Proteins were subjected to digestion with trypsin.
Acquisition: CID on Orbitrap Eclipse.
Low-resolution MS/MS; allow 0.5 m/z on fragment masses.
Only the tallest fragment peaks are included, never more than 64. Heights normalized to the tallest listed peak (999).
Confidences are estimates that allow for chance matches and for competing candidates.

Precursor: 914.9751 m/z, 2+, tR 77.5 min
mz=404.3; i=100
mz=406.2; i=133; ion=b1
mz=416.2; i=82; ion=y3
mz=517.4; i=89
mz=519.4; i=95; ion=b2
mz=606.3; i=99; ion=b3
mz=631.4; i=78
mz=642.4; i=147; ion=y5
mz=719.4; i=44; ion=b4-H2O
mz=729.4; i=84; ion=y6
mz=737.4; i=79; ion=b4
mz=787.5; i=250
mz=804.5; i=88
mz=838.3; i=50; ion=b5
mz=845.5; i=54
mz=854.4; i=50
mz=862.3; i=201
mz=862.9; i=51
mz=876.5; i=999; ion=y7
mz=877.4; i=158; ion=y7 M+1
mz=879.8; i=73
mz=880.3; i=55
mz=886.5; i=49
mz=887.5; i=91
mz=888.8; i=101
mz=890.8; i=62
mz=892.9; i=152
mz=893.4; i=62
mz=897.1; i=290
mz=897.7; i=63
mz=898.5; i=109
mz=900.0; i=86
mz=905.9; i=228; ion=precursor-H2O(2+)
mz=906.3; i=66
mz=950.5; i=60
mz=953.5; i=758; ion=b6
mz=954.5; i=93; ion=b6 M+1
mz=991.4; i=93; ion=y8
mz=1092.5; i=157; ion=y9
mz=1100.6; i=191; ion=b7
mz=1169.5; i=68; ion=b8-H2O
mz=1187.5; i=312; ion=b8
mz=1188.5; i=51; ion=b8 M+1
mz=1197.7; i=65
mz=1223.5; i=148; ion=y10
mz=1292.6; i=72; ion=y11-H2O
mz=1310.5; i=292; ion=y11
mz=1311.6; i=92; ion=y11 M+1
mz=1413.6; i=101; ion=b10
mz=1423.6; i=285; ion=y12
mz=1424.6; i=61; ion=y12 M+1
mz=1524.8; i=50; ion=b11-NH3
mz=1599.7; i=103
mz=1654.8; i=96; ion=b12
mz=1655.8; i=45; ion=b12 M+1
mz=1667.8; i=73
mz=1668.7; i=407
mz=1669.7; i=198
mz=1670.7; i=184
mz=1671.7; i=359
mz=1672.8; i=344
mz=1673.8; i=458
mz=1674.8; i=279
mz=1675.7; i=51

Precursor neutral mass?
1827.936 Da, from (m/z − 1.00728) × 2.

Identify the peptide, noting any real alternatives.
* (tmtpro)-TLSMTDFSPEQIR (secure)

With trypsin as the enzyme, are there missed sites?
Missed sites: 0.

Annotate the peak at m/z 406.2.
For m/z 406.2, the assignment is b1: the first residue (T), charge 1+.

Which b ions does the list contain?
b1, b2, b3, b4, b5, b6, b7, b8, b10 and b12.

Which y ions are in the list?
y3, y5, y6, y7, y8, y9, y10, y11 and y12.